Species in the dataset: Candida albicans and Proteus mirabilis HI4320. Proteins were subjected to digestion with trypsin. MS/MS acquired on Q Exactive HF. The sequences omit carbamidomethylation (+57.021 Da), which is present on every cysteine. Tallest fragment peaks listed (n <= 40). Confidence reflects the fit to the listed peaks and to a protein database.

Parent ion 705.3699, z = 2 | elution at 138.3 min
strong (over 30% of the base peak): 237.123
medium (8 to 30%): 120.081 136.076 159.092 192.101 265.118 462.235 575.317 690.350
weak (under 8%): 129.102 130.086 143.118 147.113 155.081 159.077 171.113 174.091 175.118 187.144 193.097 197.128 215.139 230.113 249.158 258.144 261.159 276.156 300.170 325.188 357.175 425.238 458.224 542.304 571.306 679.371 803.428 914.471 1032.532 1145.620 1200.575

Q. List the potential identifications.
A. {"TYLTQLDLWEK": "99%"}

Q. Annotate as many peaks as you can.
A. 129.102 -> y1-H2O | 130.086 -> y1-NH3 | 136.076 -> immonium Y | 147.113 -> y1 | 159.092 -> immonium W | 187.144 -> LT-CO internal | 197.128 -> LT-H2O internal | 215.139 -> LT internal | 230.113 -> TQ internal | 237.123 -> a2 | 258.144 -> y2-H2O | 265.118 -> b2 | 276.156 -> y2 | 300.170 -> LW internal | 357.175 -> QLD internal | 458.224 -> TQLD internal | 462.235 -> y3 | 575.317 -> y4 | 690.350 -> y5 | 803.428 -> y6 | 914.471 -> y7-NH3 | 1032.532 -> y8 | 1145.620 -> y9